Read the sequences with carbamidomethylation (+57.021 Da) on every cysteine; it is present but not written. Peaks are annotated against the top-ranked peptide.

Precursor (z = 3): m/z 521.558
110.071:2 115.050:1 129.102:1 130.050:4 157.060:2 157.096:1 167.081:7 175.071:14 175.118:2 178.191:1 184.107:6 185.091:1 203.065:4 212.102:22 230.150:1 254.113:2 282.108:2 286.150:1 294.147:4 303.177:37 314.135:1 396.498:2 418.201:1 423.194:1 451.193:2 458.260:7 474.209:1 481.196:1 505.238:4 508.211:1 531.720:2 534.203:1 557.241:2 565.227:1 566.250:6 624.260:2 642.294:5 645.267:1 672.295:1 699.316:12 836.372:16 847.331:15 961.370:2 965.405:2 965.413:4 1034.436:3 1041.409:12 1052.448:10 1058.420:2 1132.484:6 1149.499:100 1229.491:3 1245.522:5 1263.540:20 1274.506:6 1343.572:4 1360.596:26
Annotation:
175.118,y1 +R
303.177,y2 +Q
418.201,y3 +D
505.238,y4 +S
642.294,y5 +H
699.316,y6 +G
836.372,y7 +H
965.413,y8 +E
1052.448,y9 +S
1149.499,y10 +P
1263.540,y11 +N
1360.596,y12 +P
203.065,b2 +DS
1058.420,b10
286.150,y2-NH3
474.209,y8-H2O^2
1034.436,y9-H2O
1132.484,y10-NH3
566.250,y10-H2O^2
1245.522,y11-H2O
1343.572,y12-NH3
672.295,y12-NH3^2
282.108,b3-H2O
1041.409,b10-NH3
175.071,a2
157.096,internal SP-CO
167.081,internal SP-H2O
184.107,internal PN-CO
185.091,internal SP
212.102,internal PN
314.135,internal PSE
451.193,internal PSEH
508.211,internal PSEHG
645.267,internal PSEHGH
110.071,Imm-H
Potential peptides:
1) DSPNPSEHGHSDQR [0.99]
Chemical formula: C61H91N23O26 | Matched intensity: 84%

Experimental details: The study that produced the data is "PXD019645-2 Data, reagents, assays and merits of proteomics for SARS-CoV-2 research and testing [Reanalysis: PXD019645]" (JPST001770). Protein digestion was performed with trypsin. Spectra were acquired on Orbitrap Fusion Lumos.